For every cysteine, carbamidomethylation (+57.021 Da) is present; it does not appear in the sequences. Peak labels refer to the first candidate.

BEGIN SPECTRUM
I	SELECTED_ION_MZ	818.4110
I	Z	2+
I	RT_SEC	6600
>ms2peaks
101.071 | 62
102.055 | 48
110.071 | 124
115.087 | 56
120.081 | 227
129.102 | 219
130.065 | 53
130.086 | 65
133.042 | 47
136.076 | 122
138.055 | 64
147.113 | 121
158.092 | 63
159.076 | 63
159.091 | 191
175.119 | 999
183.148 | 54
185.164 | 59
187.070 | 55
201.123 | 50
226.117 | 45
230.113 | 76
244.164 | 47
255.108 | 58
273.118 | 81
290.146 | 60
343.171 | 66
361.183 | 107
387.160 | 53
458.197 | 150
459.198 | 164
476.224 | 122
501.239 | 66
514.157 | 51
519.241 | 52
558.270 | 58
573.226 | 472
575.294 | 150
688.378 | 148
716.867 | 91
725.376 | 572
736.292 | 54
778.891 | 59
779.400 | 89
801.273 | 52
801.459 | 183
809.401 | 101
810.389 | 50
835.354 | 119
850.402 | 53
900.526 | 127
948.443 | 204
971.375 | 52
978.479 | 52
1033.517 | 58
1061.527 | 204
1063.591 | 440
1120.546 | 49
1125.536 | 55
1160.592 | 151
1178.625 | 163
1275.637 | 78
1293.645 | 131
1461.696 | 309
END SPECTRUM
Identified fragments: y1 +R = 175.119, y2 +D = 290.146, y3 +W = 476.224, y4 +V = 575.294, y5 +I = 688.378, y6 +I = 801.459, y7 +V = 900.526, y8 +Y = 1063.591, y9 +D = 1178.625, y10 +D = 1293.645, y11++ +R = 725.376, b2 +AD = 187.070, b3 +R = 343.171, b4 +D = 458.197, b5 +D = 573.226, b6 +Y = 736.292, b7 +V = 835.354, b8 +I = 948.443, b9 +I = 1061.527, b10 +V = 1160.592, b12 +WD = 1461.696, y1-NH3 = 158.092, y2-NH3 = 273.118, y3-NH3 = 459.198, y4-NH3 = 558.270, y10-H2O = 1275.637, y11-NH3++ = 716.867, a2 = 159.076, precursor-H2O++ = 809.401, int DRD = 387.160, imm(Y) = 136.076, imm(W) = 159.091
Best candidate: ADRDDYVIIVWDR, almost certain
Mods: none; Elemental formula: C73H110N20O23; Mass error: +1.3 ppm; Share of listed intensity explained: 72%; Bond coverage: 11 of 12; Protein match: Meprin A subunit beta (Mep1b, Q61847)

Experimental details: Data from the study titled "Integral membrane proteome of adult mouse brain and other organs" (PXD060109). The origin of the sample is Mus musculus. Recorded for this sample: genotype: wild type; material: intestine; extract: integral membrane fraction (carbonate-extracted); time: adult. Proteins were digested with trypsin.